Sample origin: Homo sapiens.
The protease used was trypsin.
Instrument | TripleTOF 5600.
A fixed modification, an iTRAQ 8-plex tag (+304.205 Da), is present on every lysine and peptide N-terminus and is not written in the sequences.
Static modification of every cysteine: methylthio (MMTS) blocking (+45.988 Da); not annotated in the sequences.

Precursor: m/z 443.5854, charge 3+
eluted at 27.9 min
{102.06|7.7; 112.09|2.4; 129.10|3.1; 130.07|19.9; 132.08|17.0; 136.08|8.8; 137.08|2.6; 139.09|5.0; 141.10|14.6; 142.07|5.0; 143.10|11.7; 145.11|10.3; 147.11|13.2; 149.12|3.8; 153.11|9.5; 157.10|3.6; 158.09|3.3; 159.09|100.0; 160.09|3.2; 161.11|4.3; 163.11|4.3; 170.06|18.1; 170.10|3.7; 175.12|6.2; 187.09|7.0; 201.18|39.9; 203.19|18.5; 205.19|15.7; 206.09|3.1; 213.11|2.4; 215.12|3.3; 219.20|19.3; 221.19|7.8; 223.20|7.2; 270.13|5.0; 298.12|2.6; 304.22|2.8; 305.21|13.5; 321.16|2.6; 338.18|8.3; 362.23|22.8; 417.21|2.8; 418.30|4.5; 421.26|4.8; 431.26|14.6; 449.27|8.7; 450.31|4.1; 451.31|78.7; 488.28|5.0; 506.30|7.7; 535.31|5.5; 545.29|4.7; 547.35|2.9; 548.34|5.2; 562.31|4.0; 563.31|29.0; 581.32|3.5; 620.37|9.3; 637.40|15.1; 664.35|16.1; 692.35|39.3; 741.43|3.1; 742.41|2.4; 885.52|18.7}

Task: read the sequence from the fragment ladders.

The neutral mass of the precursor (m/z 443.5854, 3+) is 1327.734 Da.

b-ion ladder, read starting at the N-terminus, from a single proton (1.007):
b1 362.23: +361.22 = G with the terminal +304.21
b2 449.27: +87.04 = S
b3 506.30: +57.03 = G
b4 563.31: +57.01 = G
b5 692.35: +129.04 = E
What remains between the final b ion and the whole peptide (MH+, less water)? 618.38 = a gap, perhaps K(+304.21) + W

That gives GSGGE<618.38>; these steps do not settle the rest.

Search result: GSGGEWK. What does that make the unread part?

WK[iTRAQ8plex] accounts for the 618.38 gap (calc. 618.380).
Total: 1327.735 Da calculated, 1327.734 Da from the precursor.

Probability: 99%
Annotation:
102.06,immonium E
159.09,immonium W
305.21,cleaved tag
362.23,b1
421.26,a2
431.26,b2-H2O
449.27,b2
451.31,y1
488.28,b3-H2O
506.30,b3
535.31,a4
545.29,b4-H2O
563.31,b4
620.37,y2-NH3
637.40,y2
692.35,b5